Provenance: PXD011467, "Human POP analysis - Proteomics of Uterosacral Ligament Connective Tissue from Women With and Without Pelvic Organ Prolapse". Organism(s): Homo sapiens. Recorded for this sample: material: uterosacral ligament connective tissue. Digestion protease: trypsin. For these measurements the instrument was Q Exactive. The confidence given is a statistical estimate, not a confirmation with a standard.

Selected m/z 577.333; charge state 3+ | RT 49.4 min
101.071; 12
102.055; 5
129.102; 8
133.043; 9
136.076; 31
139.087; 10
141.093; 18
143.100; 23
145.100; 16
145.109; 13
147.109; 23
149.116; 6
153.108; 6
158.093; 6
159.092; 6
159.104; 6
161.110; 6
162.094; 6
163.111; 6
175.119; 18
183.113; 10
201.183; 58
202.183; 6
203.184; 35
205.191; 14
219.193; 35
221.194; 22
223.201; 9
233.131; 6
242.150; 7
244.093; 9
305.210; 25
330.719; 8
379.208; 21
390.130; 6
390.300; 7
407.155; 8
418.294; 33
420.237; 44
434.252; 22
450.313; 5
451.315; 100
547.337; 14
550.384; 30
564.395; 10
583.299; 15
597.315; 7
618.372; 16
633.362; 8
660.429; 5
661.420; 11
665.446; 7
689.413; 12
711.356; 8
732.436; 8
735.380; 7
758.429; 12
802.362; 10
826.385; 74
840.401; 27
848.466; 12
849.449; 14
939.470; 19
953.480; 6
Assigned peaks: {"451.32": "y1", "550.38": "y2", "420.24": "b1", "583.30": "b2", "711.36": "b3", "826.39": "b4", "939.47": "b5", "660.43": "y3-H2O", "661.42": "y3-NH3", "407.16": "YQD internal", "101.07": "imm Q", "136.08": "imm Y", "305.21": "cleaved tag"}
Rank 1: (itraq8)-DYQDLLQVK(itraq8)
ID confidence: confident, 99%
Alternatives: nothing close
Bonds covered: 7 of 8 | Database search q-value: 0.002 | Protein match: Synemin (SYNM, O15061) | Species: Homo sapiens | Neutral mass: 1728.977 Da | Order not fixed by the main ion series: L6-Q7